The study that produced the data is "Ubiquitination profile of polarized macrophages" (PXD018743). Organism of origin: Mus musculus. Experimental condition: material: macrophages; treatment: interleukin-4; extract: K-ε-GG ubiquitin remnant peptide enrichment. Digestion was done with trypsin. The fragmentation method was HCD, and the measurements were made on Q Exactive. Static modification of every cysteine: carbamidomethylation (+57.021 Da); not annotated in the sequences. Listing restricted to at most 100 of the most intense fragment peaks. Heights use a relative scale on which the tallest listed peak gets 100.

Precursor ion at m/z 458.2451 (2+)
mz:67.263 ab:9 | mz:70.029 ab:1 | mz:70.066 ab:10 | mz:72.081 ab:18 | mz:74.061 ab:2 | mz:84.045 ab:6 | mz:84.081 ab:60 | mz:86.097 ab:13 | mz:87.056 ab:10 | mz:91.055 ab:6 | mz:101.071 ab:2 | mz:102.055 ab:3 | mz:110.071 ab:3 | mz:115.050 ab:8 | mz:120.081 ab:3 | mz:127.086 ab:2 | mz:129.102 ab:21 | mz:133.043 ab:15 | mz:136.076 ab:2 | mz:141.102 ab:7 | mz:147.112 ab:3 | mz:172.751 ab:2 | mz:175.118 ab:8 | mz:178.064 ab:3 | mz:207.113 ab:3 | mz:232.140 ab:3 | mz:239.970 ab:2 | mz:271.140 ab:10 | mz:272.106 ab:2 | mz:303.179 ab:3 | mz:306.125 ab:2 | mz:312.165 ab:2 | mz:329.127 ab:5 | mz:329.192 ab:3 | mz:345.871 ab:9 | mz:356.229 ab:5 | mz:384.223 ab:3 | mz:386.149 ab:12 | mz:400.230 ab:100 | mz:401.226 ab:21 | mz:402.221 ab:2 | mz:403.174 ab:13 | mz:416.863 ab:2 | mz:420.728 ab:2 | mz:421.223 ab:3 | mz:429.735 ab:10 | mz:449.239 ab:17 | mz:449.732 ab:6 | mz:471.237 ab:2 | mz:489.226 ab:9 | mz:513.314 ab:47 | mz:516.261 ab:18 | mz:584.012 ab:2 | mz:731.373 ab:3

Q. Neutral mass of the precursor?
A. The expression (m/z − 1.00728) × 2 evaluates to 914.476 Da.

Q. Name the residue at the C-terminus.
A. Arginine, symbol R.

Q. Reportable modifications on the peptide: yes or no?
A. Yes, a diglycine remnant of ubiquitin on K2.

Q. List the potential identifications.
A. CK[+114.0429]IPAGR
Posterior probability: 99%

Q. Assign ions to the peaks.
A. 175.12 -> y1, 232.14 -> y2, 303.18 -> y3, 400.23 -> y4, 513.31 -> y5, 403.17 -> b2, 516.26 -> b3, 386.15 -> b2-NH3, 133.04 -> a1, 449.24 -> parent-H2O^2+, 449.73 -> parent-NH3^2+, 356.23 -> int K[+114.0429]I, 70.07 -> Imm-P, 86.10 -> Imm-L/I